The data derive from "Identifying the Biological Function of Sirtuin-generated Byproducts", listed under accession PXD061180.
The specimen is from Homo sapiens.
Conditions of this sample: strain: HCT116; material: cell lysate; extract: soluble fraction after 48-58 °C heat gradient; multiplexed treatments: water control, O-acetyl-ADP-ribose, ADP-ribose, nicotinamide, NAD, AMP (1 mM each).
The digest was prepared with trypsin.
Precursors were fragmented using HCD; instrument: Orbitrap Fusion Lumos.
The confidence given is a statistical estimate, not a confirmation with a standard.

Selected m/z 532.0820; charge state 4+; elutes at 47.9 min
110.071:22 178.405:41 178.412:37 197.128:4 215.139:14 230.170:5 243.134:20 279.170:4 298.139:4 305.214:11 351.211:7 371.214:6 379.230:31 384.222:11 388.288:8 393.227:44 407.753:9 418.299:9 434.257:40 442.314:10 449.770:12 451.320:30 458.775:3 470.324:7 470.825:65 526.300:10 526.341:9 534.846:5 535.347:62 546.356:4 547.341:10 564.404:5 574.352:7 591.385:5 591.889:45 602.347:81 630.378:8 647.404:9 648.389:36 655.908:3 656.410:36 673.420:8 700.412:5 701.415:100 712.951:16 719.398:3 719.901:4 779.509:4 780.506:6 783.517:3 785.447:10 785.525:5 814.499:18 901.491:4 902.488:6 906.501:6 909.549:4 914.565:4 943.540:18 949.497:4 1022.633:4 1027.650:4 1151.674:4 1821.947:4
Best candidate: (tmtpro)-EPAVLELEGK(tmtpro)K(tmtpro)
Posterior probability: 0.99
Formula: C78[13C]21H168N16[15N]6O27
Theoretical neutral mass: 2124.2976 Da
Error: +0.6 ppm
Intensity explained: 58%
Species: Homo sapiens
Measured neutral mass: 2124.299 Da
Order not shown by the fragments: P2-A3
Peak identities: 215.14 -> int(LE-CO), 243.13 -> int(LE), 305.21 -> cleaved tag, 434.26 -> b1, 442.31 -> y2^2+, 451.32 -> y1, 470.83 -> y3^2+, 526.34 -> y4-H2O^2+, 535.35 -> y4^2+, 574.35 -> a3, 591.89 -> y5^2+, 602.35 -> b3, 647.40 -> y6-H2O^2+, 656.41 -> y6^2+, 673.42 -> a4, 701.42 -> b4, 712.95 -> y7^2+, 814.50 -> b5, 943.54 -> b6